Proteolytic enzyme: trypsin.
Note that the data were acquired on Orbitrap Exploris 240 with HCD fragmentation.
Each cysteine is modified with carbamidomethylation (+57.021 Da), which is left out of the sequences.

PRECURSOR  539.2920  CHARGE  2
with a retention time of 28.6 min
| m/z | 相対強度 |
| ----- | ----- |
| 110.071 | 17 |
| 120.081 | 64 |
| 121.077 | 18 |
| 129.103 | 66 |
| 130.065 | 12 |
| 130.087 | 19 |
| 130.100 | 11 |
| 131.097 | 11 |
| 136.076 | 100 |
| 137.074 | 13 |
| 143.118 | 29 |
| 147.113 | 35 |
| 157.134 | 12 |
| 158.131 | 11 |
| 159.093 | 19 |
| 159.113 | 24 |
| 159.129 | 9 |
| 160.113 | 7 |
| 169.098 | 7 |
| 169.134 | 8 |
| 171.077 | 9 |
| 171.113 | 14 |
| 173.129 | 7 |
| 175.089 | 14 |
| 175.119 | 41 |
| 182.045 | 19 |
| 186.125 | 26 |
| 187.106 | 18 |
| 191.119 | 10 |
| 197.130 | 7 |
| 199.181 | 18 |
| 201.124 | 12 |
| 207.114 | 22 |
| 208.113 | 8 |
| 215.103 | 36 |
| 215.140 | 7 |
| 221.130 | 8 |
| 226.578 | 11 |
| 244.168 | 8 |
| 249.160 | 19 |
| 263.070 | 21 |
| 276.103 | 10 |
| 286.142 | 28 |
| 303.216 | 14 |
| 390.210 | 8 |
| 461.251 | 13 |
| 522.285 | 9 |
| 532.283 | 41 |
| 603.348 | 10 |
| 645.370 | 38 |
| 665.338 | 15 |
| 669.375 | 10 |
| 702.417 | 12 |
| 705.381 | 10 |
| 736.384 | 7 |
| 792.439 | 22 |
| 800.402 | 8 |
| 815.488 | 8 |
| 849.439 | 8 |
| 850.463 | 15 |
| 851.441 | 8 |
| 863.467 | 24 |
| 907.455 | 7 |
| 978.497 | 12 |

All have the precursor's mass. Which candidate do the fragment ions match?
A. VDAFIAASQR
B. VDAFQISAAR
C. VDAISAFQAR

Answer A: VDAFIAASQR. Matched b and y ion counts: 10 for A, 7 for B and 6 for C.

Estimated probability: 0.99
Ion assignments:
120.081: Imm-F
175.119: y1
532.283: y5
645.370: y6
215.103: b2
286.142: b3
863.467: y8
792.439: y7
187.106: a2
461.251: y4
978.497: y9
390.210: y3